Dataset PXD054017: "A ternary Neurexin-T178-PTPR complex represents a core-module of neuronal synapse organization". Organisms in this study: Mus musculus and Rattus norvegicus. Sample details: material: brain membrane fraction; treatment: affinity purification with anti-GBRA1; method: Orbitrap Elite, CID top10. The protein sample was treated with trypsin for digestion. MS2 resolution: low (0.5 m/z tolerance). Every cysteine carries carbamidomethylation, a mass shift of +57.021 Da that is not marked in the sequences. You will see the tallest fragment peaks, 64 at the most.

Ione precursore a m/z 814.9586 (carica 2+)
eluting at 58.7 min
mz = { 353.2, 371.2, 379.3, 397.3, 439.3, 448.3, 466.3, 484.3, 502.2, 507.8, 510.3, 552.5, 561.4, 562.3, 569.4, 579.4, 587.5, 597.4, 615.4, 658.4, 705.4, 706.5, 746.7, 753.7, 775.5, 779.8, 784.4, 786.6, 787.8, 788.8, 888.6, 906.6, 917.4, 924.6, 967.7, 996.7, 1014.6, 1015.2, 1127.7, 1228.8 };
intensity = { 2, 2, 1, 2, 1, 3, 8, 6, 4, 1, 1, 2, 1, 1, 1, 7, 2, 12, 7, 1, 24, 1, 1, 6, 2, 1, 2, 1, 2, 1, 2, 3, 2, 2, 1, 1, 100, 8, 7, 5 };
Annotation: y7 = 705.4, y10 = 1014.6, y11 = 1127.7, y12 = 1228.8, b5 = 502.2, b6 = 615.4, b5-H2O = 484.3, b6-H2O = 597.4, b9-H2O = 906.6, y7 isotope = 706.5
Best match: ISSLTLPIVPSSEASK - 90%
Modified residues: none
Monoisotopic mass: 1627.9033 Da
Precursor error: -0.4 ppm
Observed mass: 1627.903 Da